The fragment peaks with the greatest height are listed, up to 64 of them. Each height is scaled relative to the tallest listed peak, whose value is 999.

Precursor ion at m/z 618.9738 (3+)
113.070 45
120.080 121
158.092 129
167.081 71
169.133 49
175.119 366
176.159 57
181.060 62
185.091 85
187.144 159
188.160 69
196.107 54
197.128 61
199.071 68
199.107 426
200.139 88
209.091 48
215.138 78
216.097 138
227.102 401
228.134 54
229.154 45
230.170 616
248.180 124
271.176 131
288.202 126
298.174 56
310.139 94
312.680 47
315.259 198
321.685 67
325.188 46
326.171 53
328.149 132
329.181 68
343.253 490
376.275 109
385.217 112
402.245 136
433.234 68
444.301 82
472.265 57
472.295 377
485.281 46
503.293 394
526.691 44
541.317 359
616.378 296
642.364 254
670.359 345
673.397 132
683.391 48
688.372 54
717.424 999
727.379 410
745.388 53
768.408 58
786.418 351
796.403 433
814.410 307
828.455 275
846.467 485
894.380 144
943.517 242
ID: (+229.16)-LES(+79.97)EGSPETLTNLR (prob. 0.80); alternatively (+229.16)-LESEGS(+79.97)PETLTNLR (prob. 0.20)
From protein: Very-long-chain (3R)-3-hydroxyacyl-CoA dehydratase 3 (HACD3, Q9P035)
Matched peaks for the first candidate:
ion	m/z
y1-NH3	158.092
SP-H2O internal	167.081
y1	175.119
SP internal	185.091
TL-CO internal	187.144
TL-H2O internal	197.128
PE-CO internal	199.107
NL-CO internal	200.139
PE-H2O internal	209.091
TL internal	215.138
TN internal	216.097
PE internal	227.102
NL internal	228.134
cleaved tag	230.170
y2-NH3	271.176
y2	288.202
PET-H2O internal	310.139
a1	315.259
PET internal	328.149
LTN internal	329.181
b1	343.253
y3-NH3	385.217
y3	402.245
a2	444.301
y8 2+	472.265
b2	472.295
y4-H2O	485.281
y4	503.293
b3-H3PO4	541.317
y5	616.378
b4-H3PO4	670.359
y6	717.424
b5-H3PO4	727.379
b6-H3PO4	814.410
y7-H2O	828.455
y7	846.467
b6-H2O	894.380
y8	943.517

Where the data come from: Material from Homo sapiens was analysed. The sample: strain: KKU-100; material: biliary tract cancer cells; extract: IMAC phosphopeptide enrichment. Protease: trypsin. Recorded on Q Exactive.